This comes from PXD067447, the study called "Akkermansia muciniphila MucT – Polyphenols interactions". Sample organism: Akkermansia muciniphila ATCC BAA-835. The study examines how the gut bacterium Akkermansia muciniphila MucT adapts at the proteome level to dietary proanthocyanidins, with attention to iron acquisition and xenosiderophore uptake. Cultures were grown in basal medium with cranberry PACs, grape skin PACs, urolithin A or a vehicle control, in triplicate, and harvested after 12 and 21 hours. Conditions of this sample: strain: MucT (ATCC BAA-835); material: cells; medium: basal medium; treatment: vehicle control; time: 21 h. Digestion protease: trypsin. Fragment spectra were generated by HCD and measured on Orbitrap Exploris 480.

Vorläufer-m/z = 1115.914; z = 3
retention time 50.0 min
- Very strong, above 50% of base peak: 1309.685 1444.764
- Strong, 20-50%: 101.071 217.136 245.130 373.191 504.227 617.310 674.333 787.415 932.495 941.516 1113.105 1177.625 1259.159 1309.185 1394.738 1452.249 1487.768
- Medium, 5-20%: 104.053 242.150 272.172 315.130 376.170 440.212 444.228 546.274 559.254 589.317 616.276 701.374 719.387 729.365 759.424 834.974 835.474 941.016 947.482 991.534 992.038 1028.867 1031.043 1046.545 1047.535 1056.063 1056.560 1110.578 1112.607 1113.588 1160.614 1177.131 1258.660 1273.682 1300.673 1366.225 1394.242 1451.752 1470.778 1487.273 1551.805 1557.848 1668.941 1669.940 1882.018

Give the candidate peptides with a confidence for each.
MLQADGITYEIETPDGPLKLLDNVSFNVPR
How sure: high, 90%
Next best: n/a

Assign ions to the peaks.
- 1259.159: y22(2+) isotope
- 217.136: a2
- 941.516: y17(2+) isotope
- 1309.185: y23(2+)
- 373.191: b3
- 1177.625: y21(2+) isotope
- 932.495: y8
- 1113.105: y20(2+) isotope
- 245.130: b2
- 101.071: imm(Q)
- 1056.560: y19(2+) isotope
- 992.038: y18(2+) isotope
- 941.016: y17(2+)
- 1047.535: y9
- 835.474: y15(2+) isotope
- 1258.660: y22(2+)
- 991.534: y18(2+)
- 834.974: y15(2+)
- 1177.131: y21(2+)
- 272.172: y2
- 1112.607: y20(2+)
- 1056.063: y19(2+)
- 1669.940: y15 isotope
- 1394.242: y25(2+)
- 1160.614: y10
- 719.387: y6
- 315.130: internal QAD
- 444.228: b4
- 1451.752: y26(2+)
- 1273.682: y11
- 1668.941: y15
- 1487.273: y27(2+)
- 559.254: b5
- 616.276: b6
- 729.365: b7
- 104.053: imm(M)
- 1300.673: y23-NH3(2+)
- 701.374: y6-H2O
Another precursor seems to contribute: GIPFMQIPTTVVAQVDSSVGGK (2+, m/z 1116.09): b5 546.274, b6 674.333, b7 787.415, y10 947.482, y11 1046.545, y15 1444.764, y16 1557.848